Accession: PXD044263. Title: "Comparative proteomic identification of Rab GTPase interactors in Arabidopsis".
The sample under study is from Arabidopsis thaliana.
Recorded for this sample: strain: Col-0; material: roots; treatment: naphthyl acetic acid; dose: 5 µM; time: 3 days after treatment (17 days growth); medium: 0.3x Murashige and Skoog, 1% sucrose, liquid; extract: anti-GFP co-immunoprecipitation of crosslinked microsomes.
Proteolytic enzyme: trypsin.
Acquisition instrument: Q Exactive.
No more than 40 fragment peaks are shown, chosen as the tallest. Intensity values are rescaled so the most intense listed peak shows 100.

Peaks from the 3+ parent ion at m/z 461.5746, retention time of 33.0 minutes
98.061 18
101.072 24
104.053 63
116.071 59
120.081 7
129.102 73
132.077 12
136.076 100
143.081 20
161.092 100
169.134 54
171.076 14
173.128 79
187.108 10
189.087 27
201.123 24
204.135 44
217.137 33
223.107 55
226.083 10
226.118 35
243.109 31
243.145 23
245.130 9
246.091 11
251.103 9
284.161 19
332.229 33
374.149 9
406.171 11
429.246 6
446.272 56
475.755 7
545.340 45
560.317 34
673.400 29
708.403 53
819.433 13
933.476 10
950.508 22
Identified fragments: 101.072 -> Q immonium, 104.053 -> M immonium, 136.076 -> Y immonium, 161.092 -> a2, 171.076 -> b2-H2O, 173.128 -> internal SL-CO, 187.108 -> y1-NH3, 189.087 -> b2, 201.123 -> internal SL, 204.135 -> y1, 217.137 -> internal LM-CO, 243.109 -> internal NQ, 243.145 -> internal NK, 245.130 -> internal LM, 246.091 -> internal MN, 284.161 -> b3-H2O, 332.229 -> y2, 374.149 -> internal MNQ, 406.171 -> internal NQY, 429.246 -> y3-NH3, 446.272 -> y3, 475.755 -> y7++, 545.340 -> y4, 708.403 -> y5, 819.433 -> y6-NH3, 933.476 -> y7-NH3, 950.508 -> y7
Shortlist: {"TSLMNQYVNKK[Carbamidomethyl]": "65%", "TSLMNQYVNK[Carbamidomethyl]K": "10%"}
The peaks do not settle the modification site.